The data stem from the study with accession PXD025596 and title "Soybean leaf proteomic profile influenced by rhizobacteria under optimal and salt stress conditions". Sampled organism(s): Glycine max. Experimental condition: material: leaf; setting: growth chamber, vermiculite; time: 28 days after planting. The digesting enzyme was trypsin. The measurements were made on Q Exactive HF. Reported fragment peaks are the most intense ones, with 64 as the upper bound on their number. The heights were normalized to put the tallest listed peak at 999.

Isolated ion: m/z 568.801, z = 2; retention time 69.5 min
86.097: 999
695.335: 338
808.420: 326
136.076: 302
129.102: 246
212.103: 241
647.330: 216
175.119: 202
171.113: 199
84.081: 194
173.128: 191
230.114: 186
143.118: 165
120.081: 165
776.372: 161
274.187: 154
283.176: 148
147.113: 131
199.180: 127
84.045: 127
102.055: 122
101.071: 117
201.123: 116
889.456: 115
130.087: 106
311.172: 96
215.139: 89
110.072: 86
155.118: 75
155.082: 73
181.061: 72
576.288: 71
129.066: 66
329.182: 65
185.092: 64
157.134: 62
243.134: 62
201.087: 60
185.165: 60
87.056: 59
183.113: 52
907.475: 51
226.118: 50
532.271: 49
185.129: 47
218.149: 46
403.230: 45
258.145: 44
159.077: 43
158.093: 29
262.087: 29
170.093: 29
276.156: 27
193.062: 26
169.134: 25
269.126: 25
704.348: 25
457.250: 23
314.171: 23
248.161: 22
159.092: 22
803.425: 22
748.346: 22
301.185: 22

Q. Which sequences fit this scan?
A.
* GATVIYEEVR (secure, 99%)

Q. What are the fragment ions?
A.
84.045 → imm. E-H2O
86.097 → imm. L/I
101.071 → a2
102.055 → imm. E
129.066 → b2
136.076 → imm. Y
158.093 → y1-NH3
173.128 → internal TV-CO
175.119 → y1
183.113 → internal TV-H2O
201.123 → internal TV
212.103 → b3-H2O
230.114 → b3
274.187 → y2
301.185 → a4
311.172 → b4-H2O
329.182 → b4
403.230 → y3
532.271 → y4
695.335 → y5
808.420 → y6

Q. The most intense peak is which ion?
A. What appears at m/z 86.097 is imm. L/I, namely the immonium ion of leucine or isoleucine.